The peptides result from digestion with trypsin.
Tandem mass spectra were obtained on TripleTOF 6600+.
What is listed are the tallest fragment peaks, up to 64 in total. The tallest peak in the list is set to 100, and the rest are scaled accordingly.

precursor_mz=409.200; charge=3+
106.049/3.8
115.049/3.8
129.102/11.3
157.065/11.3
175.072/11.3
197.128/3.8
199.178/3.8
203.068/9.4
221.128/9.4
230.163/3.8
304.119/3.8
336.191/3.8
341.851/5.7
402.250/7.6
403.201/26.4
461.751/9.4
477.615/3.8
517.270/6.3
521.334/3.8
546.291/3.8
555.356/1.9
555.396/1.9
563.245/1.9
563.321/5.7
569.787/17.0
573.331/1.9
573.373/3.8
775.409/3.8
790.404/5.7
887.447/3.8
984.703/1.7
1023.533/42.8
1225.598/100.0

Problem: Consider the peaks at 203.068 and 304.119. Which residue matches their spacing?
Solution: Subtraction gives 101.051, which matches the residue mass of threonine (T) (101.048).

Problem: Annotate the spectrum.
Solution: y1+ at 106.049; y6+ at 775.409; y7++ at 461.751; y8+ at 1023.533; y8+++ at 341.851; y9++ at 569.787; b2+ at 203.068; b3+ at 304.119; a2+ at 175.072; precursor-H2O+++ at 403.201; precursor+ at 1225.598

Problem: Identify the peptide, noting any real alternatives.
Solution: SDTFKEHFKS 99%